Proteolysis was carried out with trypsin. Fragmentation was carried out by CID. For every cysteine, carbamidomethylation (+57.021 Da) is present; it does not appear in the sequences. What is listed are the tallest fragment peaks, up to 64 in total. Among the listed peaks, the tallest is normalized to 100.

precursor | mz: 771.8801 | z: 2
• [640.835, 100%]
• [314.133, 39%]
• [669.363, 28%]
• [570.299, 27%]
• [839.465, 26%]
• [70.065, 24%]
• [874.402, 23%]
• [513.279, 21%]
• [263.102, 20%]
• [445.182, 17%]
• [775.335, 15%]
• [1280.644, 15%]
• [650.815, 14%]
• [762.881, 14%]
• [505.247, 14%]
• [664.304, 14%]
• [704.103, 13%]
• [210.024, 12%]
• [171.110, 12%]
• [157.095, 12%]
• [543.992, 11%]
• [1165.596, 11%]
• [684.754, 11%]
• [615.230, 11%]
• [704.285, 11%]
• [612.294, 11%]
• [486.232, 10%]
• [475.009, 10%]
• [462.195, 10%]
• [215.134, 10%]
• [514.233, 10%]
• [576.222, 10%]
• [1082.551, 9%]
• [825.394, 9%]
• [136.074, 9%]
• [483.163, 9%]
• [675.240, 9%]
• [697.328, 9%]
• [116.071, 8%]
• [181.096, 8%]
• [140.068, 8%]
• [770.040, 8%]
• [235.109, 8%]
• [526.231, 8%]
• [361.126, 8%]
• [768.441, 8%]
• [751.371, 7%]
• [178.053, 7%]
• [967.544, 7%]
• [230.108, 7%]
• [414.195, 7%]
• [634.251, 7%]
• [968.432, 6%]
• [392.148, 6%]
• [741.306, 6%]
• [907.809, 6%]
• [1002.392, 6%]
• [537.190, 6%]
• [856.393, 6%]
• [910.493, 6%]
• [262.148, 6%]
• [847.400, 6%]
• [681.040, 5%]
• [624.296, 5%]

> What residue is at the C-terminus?
Arginine, symbol R.

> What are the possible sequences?
FDPTDGAAVVGGPPSR
Match confidence: secure, 99%

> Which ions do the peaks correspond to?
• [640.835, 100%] [y14^2+]
• [314.133, 39%] [internal DPT]
• [669.363, 28%] [y7]
• [570.299, 27%] [y6]
• [839.465, 26%] [y9]
• [70.065, 24%] [immonium P]
• [874.402, 23%] [b9]
• [513.279, 21%] [y5]
• [263.102, 20%] [b2]
• [445.182, 17%] [n/a]
• [775.335, 15%] [b8]
• [1280.644, 15%] [y14]
• [650.815, 14%] [n/a]
• [762.881, 14%] [parent-18^2+]
• [505.247, 14%] [n/a]
• [664.304, 14%] [n/a]
• [704.103, 13%] [n/a]
• [210.024, 12%] [n/a]
• [171.110, 12%] [n/a]
• [157.095, 12%] [internal VG]
• [543.992, 11%] [n/a]
• [1165.596, 11%] [y13-18]
• [684.754, 11%] [n/a]
• [615.230, 11%] [b6-18]
• [704.285, 11%] [b7]
• [612.294, 11%] [n/a]
• [486.232, 10%] [n/a]
• [475.009, 10%] [n/a]
• [462.195, 10%] [n/a]
• [215.134, 10%] [n/a]
• [514.233, 10%] [n/a]
• [576.222, 10%] [b5]
• [1082.551, 9%] [y12]
• [825.394, 9%] [n/a]
• [136.074, 9%] [n/a]
• [483.163, 9%] [n/a]
• [675.240, 9%] [n/a]
• [697.328, 9%] [n/a]
• [116.071, 8%] [n/a]
• [181.096, 8%] [n/a]
• [140.068, 8%] [n/a]
• [770.040, 8%] [n/a]
• [235.109, 8%] [a2]
• [526.231, 8%] [n/a]
• [361.126, 8%] [n/a]
• [768.441, 8%] [y8]
• [751.371, 7%] [n/a]
• [178.053, 7%] [n/a]
• [967.544, 7%] [y11]
• [230.108, 7%] [n/a]
• [414.195, 7%] [n/a]
• [634.251, 7%] [n/a]
• [968.432, 6%] [n/a]
• [392.148, 6%] [n/a]
• [741.306, 6%] [n/a]
• [907.809, 6%] [n/a]
• [1002.392, 6%] [n/a]
• [537.190, 6%] [n/a]
• [856.393, 6%] [b9-18]
• [910.493, 6%] [y10]
• [262.148, 6%] [y2]
• [847.400, 6%] [n/a]
• [681.040, 5%] [n/a]
• [624.296, 5%] [n/a]

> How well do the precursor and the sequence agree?
The calculated m/z is 771.8810, so the error is -1.1 ppm.

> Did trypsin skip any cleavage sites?
Missed sites: 0.